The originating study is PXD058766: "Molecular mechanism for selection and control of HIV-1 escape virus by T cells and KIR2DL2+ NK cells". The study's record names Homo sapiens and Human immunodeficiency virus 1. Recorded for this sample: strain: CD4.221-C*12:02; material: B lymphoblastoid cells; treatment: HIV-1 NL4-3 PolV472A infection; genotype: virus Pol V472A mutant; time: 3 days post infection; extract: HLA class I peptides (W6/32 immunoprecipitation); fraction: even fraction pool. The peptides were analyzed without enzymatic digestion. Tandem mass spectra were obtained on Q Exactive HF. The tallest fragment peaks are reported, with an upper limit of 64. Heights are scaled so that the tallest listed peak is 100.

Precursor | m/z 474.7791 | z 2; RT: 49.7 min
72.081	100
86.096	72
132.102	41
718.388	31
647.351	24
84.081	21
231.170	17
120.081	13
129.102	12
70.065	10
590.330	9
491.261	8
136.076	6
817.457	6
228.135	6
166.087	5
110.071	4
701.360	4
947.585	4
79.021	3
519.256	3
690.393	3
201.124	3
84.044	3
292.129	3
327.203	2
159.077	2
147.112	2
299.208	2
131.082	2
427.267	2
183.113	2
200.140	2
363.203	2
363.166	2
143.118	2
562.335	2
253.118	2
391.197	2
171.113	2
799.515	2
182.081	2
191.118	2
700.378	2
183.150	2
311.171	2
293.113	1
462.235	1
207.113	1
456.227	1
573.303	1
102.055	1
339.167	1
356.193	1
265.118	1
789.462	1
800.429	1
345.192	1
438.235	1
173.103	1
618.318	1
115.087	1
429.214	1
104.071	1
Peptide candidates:
- KAYQVGAVL: confident, 99%
Formula: C44H73N11O12
Monoisotopic mass: 947.5440 Da
Precursor error: -0.4 ppm
Intensity explained: 80%
Source protein: Serine/threonine-protein kinase pim-3 (PIM3, Q86V86)
Protein positions: 38-46
Order not fixed by the main ion series: K1-A2
Identified fragments:
| m/z | ion |
|---|---|
| 72.081 | imm. V |
| 84.044 | imm. Q-NH3 |
| 84.081 | imm. K-NH3 |
| 86.096 | imm. L/I |
| 132.102 | y1 |
| 136.076 | imm. Y |
| 143.118 | int(AV-CO) |
| 171.113 | int(AV) |
| 183.113 | b2-NH3 |
| 200.140 | b2 |
| 228.135 | int(QV) |
| 231.170 | y2 |
| 292.129 | int(YQ) |
| 327.203 | int(VGAV) |
| 345.192 | b3-H2O |
| 356.193 | int(QVGA) |
| 363.166 | int(AYQ) |
| 363.203 | b3 |
| 391.197 | int(YQV) |
| 462.235 | int(AYQV) |
| 491.261 | b4 |
| 562.335 | a5 |
| 573.303 | b5-NH3 |
| 590.330 | b5 |
| 647.351 | b6 |
| 690.393 | a7 |
| 700.378 | b7-H2O |
| 701.360 | b7-NH3 |
| 718.388 | b7 |
| 789.462 | a8 |
| 800.429 | b8-NH3 |
| 817.457 | b8 |